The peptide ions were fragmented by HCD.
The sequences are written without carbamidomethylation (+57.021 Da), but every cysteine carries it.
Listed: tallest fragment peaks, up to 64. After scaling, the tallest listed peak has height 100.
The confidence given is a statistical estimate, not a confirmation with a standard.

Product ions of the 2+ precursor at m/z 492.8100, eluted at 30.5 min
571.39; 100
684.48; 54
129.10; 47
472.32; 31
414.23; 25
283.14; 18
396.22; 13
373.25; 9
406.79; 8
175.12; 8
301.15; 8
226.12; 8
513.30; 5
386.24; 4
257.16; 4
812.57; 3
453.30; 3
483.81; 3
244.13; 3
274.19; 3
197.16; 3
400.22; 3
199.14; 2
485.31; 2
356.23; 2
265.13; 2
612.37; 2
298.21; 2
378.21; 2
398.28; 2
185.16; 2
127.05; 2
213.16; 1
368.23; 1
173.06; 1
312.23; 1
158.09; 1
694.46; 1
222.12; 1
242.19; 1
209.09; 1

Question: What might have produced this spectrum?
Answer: GDKIVVVVR
P(correct): 0.90

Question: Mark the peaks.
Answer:
175.12 → y1
274.19 → y2
373.25 → y3
472.32 → y4
571.39 → y5
684.48 → y6
812.57 → y7
406.79 → y7 2+
173.06 → b2
301.15 → b3
414.23 → b4
513.30 → b5
612.37 → b6
158.09 → y1-NH3
257.16 → y2-NH3
398.28 → y7-NH3 2+
283.14 → b3-H2O
396.22 → b4-H2O
386.24 → a4
485.31 → a5
483.81 → precursor-H2O 2+
185.16 → internal-IV-CO
199.14 → internal-VV
213.16 → internal-IV
242.19 → internal-KI
244.13 → internal-DK
298.21 → internal-VVV
312.23 → internal-IVV

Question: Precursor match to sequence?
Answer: The error is -7.4 ppm, given a calculated m/z of 492.8137.

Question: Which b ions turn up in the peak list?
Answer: b2, b3, b4, b5 and b6.

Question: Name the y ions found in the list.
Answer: y1, y2, y3, y4, y5, y6 and y7.